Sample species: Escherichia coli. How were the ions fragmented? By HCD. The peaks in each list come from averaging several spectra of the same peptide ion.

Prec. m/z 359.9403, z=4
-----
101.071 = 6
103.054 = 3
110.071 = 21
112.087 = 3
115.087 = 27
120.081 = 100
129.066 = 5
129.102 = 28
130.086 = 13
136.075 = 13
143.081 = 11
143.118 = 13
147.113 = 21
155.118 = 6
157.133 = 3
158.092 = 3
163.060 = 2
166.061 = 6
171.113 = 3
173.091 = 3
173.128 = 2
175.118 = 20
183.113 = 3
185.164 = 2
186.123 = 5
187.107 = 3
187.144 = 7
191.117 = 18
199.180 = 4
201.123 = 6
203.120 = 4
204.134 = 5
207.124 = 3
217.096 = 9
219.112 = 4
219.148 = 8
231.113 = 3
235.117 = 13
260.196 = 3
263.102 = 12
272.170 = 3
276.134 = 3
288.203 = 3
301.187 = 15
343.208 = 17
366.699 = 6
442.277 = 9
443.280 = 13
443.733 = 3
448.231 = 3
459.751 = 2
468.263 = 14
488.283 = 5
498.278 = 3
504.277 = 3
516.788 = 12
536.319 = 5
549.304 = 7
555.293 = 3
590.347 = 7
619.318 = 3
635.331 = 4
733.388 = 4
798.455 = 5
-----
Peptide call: AAFDPHNRLNPGK (prob. 0.99)
Mods: none
Formula: C63H97N21O18
Monoisotopic mass: 1435.7320 Da
Matched intensity: 59%
Bonds covered: 7 of 12
Taxon: Escherichia coli
Stretches of unproven order: F3-D4, N7-N10
Fragment ions: 110.071 = imm(H); 112.087 = imm(R-17); 115.087 = a2; 120.081 = imm(F); 129.102 = y1-18; 130.086 = y1-17; 143.081 = b2; 147.113 = y1; 186.123 = y2-18; 187.107 = y2-17; 191.117 = internal AF-28; 204.134 = y2; 207.124 = internal PH-28; 219.112 = internal AF; 235.117 = internal PH; 263.102 = internal FD; 301.187 = y3; 459.751 = y8-17^2+; 468.263 = y8^2+; 498.278 = internal NRLN; 516.788 = y9^2+; 798.455 = y7